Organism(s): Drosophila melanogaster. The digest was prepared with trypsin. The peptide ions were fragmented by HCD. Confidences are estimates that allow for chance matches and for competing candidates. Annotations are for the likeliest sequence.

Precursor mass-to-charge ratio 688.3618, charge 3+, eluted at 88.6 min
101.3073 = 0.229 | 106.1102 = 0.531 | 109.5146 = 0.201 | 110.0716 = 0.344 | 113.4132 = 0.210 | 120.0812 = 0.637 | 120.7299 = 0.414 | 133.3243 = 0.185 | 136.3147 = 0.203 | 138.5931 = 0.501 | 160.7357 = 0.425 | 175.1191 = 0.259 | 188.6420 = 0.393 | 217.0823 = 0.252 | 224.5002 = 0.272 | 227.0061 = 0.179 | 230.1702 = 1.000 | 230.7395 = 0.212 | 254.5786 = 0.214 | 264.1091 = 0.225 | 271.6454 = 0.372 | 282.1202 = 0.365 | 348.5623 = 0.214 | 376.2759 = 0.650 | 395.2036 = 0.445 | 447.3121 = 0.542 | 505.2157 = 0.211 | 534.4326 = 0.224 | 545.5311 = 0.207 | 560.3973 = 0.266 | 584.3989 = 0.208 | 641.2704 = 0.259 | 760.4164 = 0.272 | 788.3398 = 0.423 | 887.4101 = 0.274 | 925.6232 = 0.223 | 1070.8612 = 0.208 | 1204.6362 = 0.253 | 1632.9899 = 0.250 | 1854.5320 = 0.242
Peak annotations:
cleaved tag: 230.1702
y(1): 376.2759
F immonium: 120.0812
y(2): 447.3121
b(4): 395.2036
b(7): 788.3398
y(1)^2: 188.6420
b(3): 282.1202
H immonium: 110.0716
b(8): 887.4101
y(12)-18^2: 760.4164
y(3): 560.3973
b(6): 641.2704
b(3)-18: 264.1091
Shortlist:
#1 SGHIMDFVISSEEAIAK[TMT6plex] - 0.99
PTMs: a TMT 6/10/11-plex tag on K17
Formula: C88[13C]4H148N21[15N]O29S
Monoisotopic mass: 2062.0608 Da
Intensity explained: 47%
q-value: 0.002
Measured neutral mass: 2062.064 Da